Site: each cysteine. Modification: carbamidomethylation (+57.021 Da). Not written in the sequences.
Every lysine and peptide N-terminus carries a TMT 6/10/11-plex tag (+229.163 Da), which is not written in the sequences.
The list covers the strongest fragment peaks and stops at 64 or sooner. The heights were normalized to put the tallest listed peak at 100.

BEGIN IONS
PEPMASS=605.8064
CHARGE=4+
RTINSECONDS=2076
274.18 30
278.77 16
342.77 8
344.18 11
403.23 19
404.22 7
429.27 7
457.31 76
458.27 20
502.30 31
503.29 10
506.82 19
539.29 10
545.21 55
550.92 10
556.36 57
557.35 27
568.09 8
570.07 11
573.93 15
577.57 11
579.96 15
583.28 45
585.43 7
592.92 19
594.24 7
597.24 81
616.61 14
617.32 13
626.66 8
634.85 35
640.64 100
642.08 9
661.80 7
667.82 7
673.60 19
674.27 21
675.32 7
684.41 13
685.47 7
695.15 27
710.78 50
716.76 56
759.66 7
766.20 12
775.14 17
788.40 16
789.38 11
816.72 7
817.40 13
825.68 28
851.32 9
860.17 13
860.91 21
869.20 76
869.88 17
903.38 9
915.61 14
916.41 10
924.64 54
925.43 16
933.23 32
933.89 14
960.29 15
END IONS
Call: NIVQSTEHLHEDNGDVEVR
P(correct): 99%
Elemental formula: C98[13C]4H163N30[15N]O37
Share of listed intensity explained: 61%
Cleavages seen: 17 of 18
Organism: Homo sapiens
Observed mass: 2419.196 Da
Residues whose order the peaks leave open: V18-R19
Peak identities: y2 = 274.18, y3 = 403.23, y4 = 502.30, y5 = 617.32, y6 = 674.27, y7 = 788.40, y8 = 903.38, y10^2+ = 585.43, y11^2+ = 642.08, y12^2+ = 710.78, y13^2+ = 775.14, y14^2+ = 825.68, y14^3+ = 550.92, y15^2+ = 869.20, y16^2+ = 933.23, b1 = 344.18, b2 = 457.31, b3 = 556.36, b4 = 684.41, b8^2+ = 570.07, b9^2+ = 626.66, b10^2+ = 695.15, b11^2+ = 759.66, b12^3+ = 545.21, b13^3+ = 583.28, b15^2+ = 960.29, b15^3+ = 640.64, a2 = 429.27, y3 isotope = 404.22, b2 isotope = 458.27, y4 isotope = 503.29, b3 isotope = 557.35, y6 isotope = 675.32, b4 isotope = 685.47

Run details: Sample origin: Homo sapiens. Conditions of this sample: run type: fraction series; strain: Jurkat; material: cells; health: T-cell acute lymphoblastic leukemia cell line; time: 4 hours; tmt channels: vehicle (DMSO) x3, ALV1 1 µM, ALV2 1 µM; fraction: 6. The sample was digested using trypsin. Instrument: Orbitrap Fusion Lumos, CID. Expect fragment mass errors of up to 0.5 m/z.